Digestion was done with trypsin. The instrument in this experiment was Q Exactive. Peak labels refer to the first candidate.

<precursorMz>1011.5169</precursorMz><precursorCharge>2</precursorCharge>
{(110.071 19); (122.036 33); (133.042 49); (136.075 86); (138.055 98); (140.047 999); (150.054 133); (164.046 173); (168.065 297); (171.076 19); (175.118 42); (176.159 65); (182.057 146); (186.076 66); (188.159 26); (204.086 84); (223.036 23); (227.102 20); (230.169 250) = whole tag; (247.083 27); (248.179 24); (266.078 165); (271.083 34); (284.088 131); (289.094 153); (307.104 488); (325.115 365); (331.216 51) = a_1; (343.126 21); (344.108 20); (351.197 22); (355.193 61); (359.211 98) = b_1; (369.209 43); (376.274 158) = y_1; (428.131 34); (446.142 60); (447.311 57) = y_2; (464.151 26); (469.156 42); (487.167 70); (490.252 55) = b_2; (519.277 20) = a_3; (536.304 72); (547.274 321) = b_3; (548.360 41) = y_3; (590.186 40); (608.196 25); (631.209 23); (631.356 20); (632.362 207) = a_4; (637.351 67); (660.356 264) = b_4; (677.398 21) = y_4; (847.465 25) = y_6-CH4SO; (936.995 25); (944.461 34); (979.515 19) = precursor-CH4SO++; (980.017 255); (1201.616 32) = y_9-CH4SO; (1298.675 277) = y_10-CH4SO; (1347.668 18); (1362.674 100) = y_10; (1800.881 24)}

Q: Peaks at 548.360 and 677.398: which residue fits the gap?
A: Observed difference: 129.038. Matching residue: glutamate (E). Residue mass: 129.043.

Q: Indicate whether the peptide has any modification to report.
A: Yes, this peptide carries a TMT 6/10/11-plex tag on the N-terminus, oxidation on M10 and a TMT 6/10/11-plex tag on K14.

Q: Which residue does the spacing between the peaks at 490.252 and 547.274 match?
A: Measured gap 57.022 versus residue mass 57.021: a match to glycine (G).

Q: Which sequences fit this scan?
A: (tmt)-EMGIPPEQSM(ox)ETAK(tmt) [0.99]